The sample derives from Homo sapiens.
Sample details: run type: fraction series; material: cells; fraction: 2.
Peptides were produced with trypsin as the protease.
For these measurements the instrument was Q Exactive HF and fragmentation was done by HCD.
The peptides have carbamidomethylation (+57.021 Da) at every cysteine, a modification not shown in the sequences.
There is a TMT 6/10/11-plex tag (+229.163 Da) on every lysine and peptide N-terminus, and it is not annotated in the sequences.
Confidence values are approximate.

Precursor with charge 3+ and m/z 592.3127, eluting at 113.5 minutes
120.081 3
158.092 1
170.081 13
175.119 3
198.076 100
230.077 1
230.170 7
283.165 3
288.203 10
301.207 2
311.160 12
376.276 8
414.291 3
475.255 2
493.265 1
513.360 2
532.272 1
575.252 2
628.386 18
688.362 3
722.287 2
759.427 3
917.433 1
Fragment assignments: 175.119 -> y1 +R; 288.203 -> y2 +L; 532.272 -> y4 +ED; 688.362 -> y6 +GV; 917.433 -> y8 +ND; 301.207 -> b1 +A; 414.291 -> b2 +L; 513.360 -> b3 +V; 628.386 -> b4 +D; 759.427 -> b5 +M; 158.092 -> y1-NH3; 230.170 -> cleaved tag
Proposed sequence: ALVDMVNDGVEDLR (99%)
Modified residues: only the fixed ones
Calculated monoisotopic mass: 1773.9134 Da
Precursor mass error: +1.6 ppm
Intensity explained: 27%
Bonds covered: 10 of 13
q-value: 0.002
From protein: Glutathione S-transferase P (GSTP1, P09211)
Protein positions: 88-101
Protein's organism: Homo sapiens
Neutral mass: 1773.916 Da
Specificity: one end was not made by the enzyme